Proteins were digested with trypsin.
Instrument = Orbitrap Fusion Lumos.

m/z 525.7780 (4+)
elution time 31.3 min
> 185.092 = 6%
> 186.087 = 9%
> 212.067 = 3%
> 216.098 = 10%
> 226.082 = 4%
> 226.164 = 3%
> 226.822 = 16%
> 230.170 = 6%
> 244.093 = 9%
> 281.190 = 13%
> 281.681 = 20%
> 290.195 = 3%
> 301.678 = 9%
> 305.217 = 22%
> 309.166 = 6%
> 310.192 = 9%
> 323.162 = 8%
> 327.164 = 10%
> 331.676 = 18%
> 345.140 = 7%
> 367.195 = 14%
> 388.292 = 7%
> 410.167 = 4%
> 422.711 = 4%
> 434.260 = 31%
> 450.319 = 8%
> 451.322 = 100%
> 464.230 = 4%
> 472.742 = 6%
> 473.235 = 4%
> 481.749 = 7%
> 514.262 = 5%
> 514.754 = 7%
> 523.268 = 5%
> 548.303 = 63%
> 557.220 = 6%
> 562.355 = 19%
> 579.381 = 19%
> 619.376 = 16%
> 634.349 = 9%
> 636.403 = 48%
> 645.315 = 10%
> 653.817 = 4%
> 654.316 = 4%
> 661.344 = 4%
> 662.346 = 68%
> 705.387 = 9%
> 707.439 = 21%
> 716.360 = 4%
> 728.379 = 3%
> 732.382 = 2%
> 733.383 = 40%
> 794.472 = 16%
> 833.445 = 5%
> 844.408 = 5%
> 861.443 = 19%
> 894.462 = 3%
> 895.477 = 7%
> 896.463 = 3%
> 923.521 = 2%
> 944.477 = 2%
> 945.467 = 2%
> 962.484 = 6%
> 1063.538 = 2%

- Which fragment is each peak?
  y_1+: 451.322
y_1++: 226.164
y_2+: 579.381
y_2++: 290.195
y_3+: 636.403
y_4+: 707.439
y_5+: 794.472
y_6+: 923.521
b_1+: 434.260
b_2+: 548.303
b_3+: 662.346
b_4+: 733.383
b_5+: 861.443
b_6+: 962.484
b_7+: 1063.538
y_2-NH3+: 562.355
y_2-NH3++: 281.681
y_3-NH3+: 619.376
y_3-NH3++: 310.192
b_3-NH3+: 645.315
b_4-NH3+: 716.360
b_5-NH3+: 844.408
b_6-H2O+: 944.477
b_6-NH3+: 945.467
a_3+: 634.349
a_4+: 705.387
a_5+: 833.445
internal NA: 186.087
internal TN: 216.098
internal NE-H2O: 226.082
internal NE: 244.093
internal TNE: 345.140
intact tag: 305.217

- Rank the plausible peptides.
  (+304.21)-ENNAQTTNESAGQK(+304.21) (0.99)

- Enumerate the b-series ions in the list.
  b1, b2, b3, b4, b5, b6 and b7.

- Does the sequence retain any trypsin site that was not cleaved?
  The peptide contains none.

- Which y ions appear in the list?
  y1, y2, y3, y4, y5 and y6.

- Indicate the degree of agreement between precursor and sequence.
  The computed m/z is 525.7758; the error is therefore +4.2 ppm.